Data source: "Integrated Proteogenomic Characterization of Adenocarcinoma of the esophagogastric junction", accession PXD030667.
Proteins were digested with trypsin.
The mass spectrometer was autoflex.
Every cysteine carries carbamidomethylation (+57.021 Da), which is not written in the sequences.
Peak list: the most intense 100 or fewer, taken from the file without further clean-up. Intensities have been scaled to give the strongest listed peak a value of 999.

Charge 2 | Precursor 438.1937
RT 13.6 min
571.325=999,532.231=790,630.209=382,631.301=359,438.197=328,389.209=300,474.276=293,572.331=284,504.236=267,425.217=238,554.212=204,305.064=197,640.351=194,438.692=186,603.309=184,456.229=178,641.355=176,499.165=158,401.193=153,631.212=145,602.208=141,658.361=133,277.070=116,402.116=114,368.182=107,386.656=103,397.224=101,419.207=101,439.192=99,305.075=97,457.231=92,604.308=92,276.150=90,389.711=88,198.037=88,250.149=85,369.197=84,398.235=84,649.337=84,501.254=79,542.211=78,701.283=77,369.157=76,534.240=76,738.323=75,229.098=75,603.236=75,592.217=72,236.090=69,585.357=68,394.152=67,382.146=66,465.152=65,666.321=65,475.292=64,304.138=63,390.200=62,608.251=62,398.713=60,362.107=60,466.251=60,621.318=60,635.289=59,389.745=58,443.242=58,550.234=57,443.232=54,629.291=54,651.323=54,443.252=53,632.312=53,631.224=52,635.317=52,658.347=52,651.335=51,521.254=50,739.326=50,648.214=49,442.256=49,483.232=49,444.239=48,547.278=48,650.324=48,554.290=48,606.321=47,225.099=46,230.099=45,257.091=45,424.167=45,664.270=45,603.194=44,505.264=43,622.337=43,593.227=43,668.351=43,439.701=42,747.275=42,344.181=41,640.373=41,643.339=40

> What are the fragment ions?
474.276 y4
571.325 y5
738.323 y6
305.064 b2
402.116 b3
499.165 b4
630.209 b5
640.351 y6-H3PO4
304.138 b3-H3PO4
401.193 b4-H3PO4
532.231 b5-H3PO4
631.301 b6-H3PO4
277.070 a2
389.209 p-H3PO4++
438.197 p++
229.098 int(PM)
362.107 int(S[Phospho]PP)
425.217 int(PPMV)
389.711 p-H3PO4++ 13C
572.331 y5 13C
631.212 b5 13C
739.326 y6 13C

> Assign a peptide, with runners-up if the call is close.
HS[Phospho]PPMVK [99%]